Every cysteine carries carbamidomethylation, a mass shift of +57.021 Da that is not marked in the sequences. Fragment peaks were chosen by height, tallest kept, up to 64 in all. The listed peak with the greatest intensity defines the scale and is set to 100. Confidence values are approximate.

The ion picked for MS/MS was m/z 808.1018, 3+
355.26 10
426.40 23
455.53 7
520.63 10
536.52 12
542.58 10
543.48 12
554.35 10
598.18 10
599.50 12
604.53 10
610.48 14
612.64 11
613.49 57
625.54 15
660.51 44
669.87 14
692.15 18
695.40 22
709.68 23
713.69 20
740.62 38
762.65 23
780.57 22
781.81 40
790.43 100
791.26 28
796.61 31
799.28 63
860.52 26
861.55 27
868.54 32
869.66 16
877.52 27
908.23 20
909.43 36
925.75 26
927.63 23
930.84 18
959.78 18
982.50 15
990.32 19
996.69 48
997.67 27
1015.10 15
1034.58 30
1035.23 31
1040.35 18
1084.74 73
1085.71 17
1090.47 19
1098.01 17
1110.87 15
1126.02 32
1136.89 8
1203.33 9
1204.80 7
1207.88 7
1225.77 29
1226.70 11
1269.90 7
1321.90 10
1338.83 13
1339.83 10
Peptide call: LAGEGTVVTVLNAISEQDAQASIK(+8.01)
ID confidence: 90%
Modifications: a heavy SILAC label on K24
Molecular formula: C97[13C]6H176N26[15N]2O38
Mass error: -0.3 ppm
Matched intensity: 37%
Cleavages seen: 11 of 23
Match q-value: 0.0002
Protein match: Universal stress protein family protein (NWMN_1600, A0A0H3K8R0)
Species: Staphylococcus aureus
Observed mass: 2421.284 Da
Stretches of unproven order: L1-V10, N12-A13, S22-K24
Ions assigned: 355.26 -> y3; 426.40 -> y4; 554.35 -> y5; 625.54 -> y6; 740.62 -> y7; 868.54 -> y8; 1084.74 -> y10; 599.50 -> y11++; 692.15 -> y13++; 927.63 -> b10; 1225.77 -> b13; 613.49 -> b13++; 1338.83 -> b14; 713.69 -> b15++; 1034.58 -> b21++; 1110.87 -> y22-H2O++; 610.48 -> b7-H2O; 1136.89 -> b12-H2O; 1207.88 -> b13-H2O; 604.53 -> b13-H2O++; 1126.02 -> b23-H2O++; 869.66 -> y8 isotope; 1085.71 -> y10 isotope; 1226.70 -> b13 isotope; 1339.83 -> b14 isotope

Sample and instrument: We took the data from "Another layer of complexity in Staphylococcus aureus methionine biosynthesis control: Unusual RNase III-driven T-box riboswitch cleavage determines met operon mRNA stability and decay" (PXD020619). Species sampled: Staphylococcus aureus subsp. aureus str. Newman. Conditions of this sample: strain: Newman; material: cells; medium: chemically defined medium without methionine; treatment: methionine addition after methionine deprivation; dose: 10 mM methionine. Digestion was done with trypsin. The fragment scans are low resolution (about ±0.5 m/z).